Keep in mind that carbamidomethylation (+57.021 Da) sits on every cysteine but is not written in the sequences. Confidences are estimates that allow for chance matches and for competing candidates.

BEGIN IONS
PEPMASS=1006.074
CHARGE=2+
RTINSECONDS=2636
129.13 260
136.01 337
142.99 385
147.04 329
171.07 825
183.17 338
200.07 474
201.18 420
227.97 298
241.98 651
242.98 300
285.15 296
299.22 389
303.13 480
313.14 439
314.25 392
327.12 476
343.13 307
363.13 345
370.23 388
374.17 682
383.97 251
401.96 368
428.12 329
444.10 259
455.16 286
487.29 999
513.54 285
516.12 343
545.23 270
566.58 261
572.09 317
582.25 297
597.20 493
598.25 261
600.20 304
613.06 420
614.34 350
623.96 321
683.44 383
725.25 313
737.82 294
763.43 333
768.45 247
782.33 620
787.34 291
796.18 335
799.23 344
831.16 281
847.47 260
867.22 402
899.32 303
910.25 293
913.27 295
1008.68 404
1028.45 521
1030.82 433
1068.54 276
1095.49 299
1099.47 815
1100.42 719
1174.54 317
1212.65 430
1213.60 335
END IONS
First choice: AVAQMANLLAEWLILAGVK
Estimated probability: 99%
Modified residues: none; Calculated monoisotopic mass: 2010.1336 Da; Cleavages seen: 12 of 18; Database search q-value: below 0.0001; From protein: Negative elongation factor D (TH1, Q24134); Location: 77-95; Species: Drosophila melanogaster; Order taken from the database: A1-V2, M5-A6, N7-L8, E11-L13, G17-V18
Peak labels: y5 = 487.29, b2 = 171.07, y10 = 1099.47, y10 13C = 1100.42, y4 = 374.17, b3 = 241.98, b8-NH3 = 782.33, y9 = 1028.45, y3 = 303.13, y11 = 1212.65, b4 = 370.23, a2 = 142.99, b8 = 799.23, y11 13C = 1213.60, y1 = 147.04, b6 = 572.09, y6 = 600.20, b11-NH3 = 1095.49, y6-H2O = 582.25, y3-H2O = 285.15, y1-H2O = 129.13

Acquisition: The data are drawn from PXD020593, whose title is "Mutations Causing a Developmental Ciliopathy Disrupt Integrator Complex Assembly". The study covers Drosophila melanogaster and Homo sapiens. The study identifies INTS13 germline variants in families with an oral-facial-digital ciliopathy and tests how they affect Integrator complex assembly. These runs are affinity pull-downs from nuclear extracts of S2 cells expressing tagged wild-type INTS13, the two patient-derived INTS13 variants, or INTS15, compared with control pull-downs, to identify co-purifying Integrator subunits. Experimental condition: strain: S2. enzyme=trypsin. MS used: Orbitrap Fusion. Fragments were measured at unit resolution, so match them within 0.5 m/z.